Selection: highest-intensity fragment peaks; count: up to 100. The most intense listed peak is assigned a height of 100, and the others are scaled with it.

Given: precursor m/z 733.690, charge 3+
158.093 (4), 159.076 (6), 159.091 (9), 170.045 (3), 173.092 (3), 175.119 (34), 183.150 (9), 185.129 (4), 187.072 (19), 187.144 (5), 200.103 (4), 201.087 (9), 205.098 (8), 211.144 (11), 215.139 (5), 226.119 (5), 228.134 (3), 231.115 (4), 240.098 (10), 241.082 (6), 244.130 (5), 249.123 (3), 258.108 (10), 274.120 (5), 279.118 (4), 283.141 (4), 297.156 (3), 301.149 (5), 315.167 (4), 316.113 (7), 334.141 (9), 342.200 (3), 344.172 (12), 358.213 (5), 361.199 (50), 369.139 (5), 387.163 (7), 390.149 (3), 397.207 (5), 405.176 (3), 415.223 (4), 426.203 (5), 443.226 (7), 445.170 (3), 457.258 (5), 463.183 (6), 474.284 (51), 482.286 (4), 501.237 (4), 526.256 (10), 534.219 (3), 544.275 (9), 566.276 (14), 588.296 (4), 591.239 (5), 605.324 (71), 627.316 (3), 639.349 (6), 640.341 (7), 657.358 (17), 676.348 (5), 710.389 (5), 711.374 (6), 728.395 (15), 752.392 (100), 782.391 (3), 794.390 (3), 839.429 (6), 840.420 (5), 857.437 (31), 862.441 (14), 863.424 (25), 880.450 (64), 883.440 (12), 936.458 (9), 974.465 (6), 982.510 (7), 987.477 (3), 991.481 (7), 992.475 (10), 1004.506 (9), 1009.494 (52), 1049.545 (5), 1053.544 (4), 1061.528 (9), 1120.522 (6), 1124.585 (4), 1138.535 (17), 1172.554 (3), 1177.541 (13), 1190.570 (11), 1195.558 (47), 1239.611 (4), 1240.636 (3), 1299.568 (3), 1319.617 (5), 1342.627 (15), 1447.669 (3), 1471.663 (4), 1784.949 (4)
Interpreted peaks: 175.12 (y1) | 361.20 (y2) | 474.28 (y3) | 605.32 (y4) | 752.39 (y5) | 880.45 (y6) | 1009.49 (y7) | 1138.54 (y8) | 1195.56 (y9) | 1342.63 (y10) | 1471.66 (y11) | 244.13 (b2) | 315.17 (b3) | 443.23 (b4) | 544.28 (b5) | 657.36 (b6) | 728.40 (b7) | 857.44 (b8) | 1004.51 (b9) | 1061.53 (b10) | 1190.57 (b11) | 1319.62 (b12) | 1447.67 (b13) | 158.09 (y1-NH3) | 344.17 (y2-NH3) | 457.26 (y3-NH3) | 588.30 (y4-NH3) | 863.42 (y6-NH3) | 991.48 (y7-H2O) | 992.48 (y7-NH3) | 1120.52 (y8-H2O) | 1177.54 (y9-H2O) | 226.12 (b2-H2O) | 297.16 (b3-H2O) | 426.20 (b4-NH3) | 639.35 (b6-H2O) | 710.39 (b7-H2O) | 711.37 (b7-NH3) | 839.43 (b8-H2O) | 987.48 (b9-NH3) | 1172.55 (b11-H2O) | 159.08 (int(GE-CO)) | 173.09 (int(AE-CO)) | 185.13 (int(LA)) | 187.07 (int(GE)) | 187.14 (int(TL-CO)) | 200.10 (int(AQ)) | 201.09 (int(AE)) | 205.10 (int(FG)) | 215.14 (int(TL)) | 240.10 (int(EQ-H2O)) | 258.11 (int(EQ)) | 279.12 (int(FM)) | 283.14 (int(AQT-H2O)) | 301.15 (int(AQT)) | 316.11 (int(GEE)) | 334.14 (int(EFG)) | 405.18 (int(EQF)) | 463.18 (int(EFGE)) | 534.22 (int(EEQF)) | 159.09 (W immonium)
Call: DKAQTLAEFGEEQFMLWR
How sure: high
Modifications: none
Explained intensity: 80%
Backbone bonds with an ion: 16 of 17
From protein: 2,3-bisphosphoglycerate-dependent phosphoglycerate mutase (gpmA2, A0ABY3Z5M1)
Location: 101-118
Species: Streptomyces rimosus
Measured neutral mass: 2198.048 Da
Residues whose order the peaks leave open: D1-K2

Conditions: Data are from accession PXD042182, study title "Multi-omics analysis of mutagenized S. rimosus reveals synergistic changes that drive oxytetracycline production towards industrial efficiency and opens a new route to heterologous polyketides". The analysed material came from Streptomyces rimosus subsp. rimosus. Conditions of this sample: material: cells. Proteins were cut into peptides with trypsin. Instrument used: Q Exactive HF. The software merged each recognised isotope cluster into one peak at charge 1.